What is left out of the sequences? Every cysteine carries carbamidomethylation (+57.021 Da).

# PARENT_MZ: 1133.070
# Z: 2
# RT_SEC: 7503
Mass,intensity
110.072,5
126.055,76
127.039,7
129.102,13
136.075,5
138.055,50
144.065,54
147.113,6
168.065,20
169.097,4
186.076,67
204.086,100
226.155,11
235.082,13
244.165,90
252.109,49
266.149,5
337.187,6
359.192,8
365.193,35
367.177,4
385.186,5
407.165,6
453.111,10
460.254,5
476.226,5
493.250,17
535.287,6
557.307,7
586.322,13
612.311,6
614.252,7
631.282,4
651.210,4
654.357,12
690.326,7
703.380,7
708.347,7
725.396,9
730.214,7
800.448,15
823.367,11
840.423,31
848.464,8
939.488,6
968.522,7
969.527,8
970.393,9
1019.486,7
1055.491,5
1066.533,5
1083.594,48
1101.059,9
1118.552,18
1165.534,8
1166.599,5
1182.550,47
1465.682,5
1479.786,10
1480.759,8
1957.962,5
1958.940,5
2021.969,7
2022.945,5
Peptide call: NHIQSQDM(+15.99)IVPWTINIDPK (0.99)
Formula: C100H157N27O31S
Cleavages seen: 12 of 18
From protein: Glucose-methanol-choline oxidoreductase N-terminal domain-containing protein (110679627, A0A6I8U312)
Location: 345-363
Fragment ions: immonium H at 110.072, y1-H2O at 129.102, y1 at 147.113, y2-H2O at 226.155, b2-NH3 at 235.082, y2 at 244.165, b2 at 252.109, y3 at 359.192, b3 at 365.193, internal-PWT-H2O at 367.177, internal-PWT at 385.186, b4-NH3 at 476.226, b4 at 493.250, y5 at 586.322, internal-PWTIN at 612.311, b6-H2O at 690.326, b6 at 708.347, internal-PWTINI at 725.396, y7 at 800.448, b7 at 823.367, b14^2 at 840.423, y8-H2O at 968.522, y8-H2O isotope at 969.527, b8 at 970.393, b9-CH4SO at 1019.486, y9 at 1083.594, b10-CH4SO at 1118.552, b10-NH3 at 1165.534, b10 at 1182.550, b12 at 1465.682, b17-CH4SO at 1957.962, b17 at 2021.969

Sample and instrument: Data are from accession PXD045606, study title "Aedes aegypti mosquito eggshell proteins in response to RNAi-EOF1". The sample originates from Aedes aegypti aegypti. Recorded for this sample: material: eggshell from mature ovarian follicles; extract: 6 M guanidine hydrochloride extraction, gel band; time: 4 days after blood meal. Digestion enzyme: trypsin. The instrument used was Q Exactive Plus.